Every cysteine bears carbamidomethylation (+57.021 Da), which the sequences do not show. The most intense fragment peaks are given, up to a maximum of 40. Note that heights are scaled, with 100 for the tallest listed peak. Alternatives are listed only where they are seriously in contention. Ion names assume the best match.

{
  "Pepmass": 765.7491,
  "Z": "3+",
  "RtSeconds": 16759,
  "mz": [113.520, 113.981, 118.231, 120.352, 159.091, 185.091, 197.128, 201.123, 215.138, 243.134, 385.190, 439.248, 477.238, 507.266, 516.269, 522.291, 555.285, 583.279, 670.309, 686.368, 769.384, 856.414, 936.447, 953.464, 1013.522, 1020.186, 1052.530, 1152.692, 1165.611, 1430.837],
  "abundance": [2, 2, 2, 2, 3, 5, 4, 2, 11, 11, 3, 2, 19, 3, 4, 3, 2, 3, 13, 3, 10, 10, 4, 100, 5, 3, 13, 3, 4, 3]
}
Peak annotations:
| m/z | ion |
|---|---|
| 583.279 | y5 |
| 670.309 | y6 +S |
| 769.384 | y7 +V |
| 385.190 | y7++ |
| 856.414 | y8 +S |
| 953.464 | y9 +P |
| 477.238 | y9++ |
| 1052.530 | y10 +V |
| 1165.611 | y11 +L |
| 243.134 | b2 +EI |
| 686.368 | b7 |
| 936.447 | y9-NH3 |
| 439.248 | b4-H2O |
| 1013.522 | b10-H2O |
| 215.138 | a2 |
| 185.091 | int PS |
| 197.128 | int VP |
| 201.123 | int TV |
Interpretation: EILTTAGPFTVLVPSVSSFSSR
Assignment confidence: 0.90
Alternative assignments: -
Mods: none; Formula: C104H167N25O33; Precursor error: +4.2 ppm; Explained intensity: 87%; Neutral mass: 2294.225 Da; Order not shown by the fragments: E1-I2, L3-G7, P8-V11, S18-R22

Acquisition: Organism: Homo sapiens. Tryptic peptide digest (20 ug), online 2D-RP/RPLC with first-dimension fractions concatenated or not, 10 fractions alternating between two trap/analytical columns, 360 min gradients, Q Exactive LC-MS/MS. Experimental condition: fraction: 02. Peptides were generated by digestion with trypsin. Fragmentation used: HCD.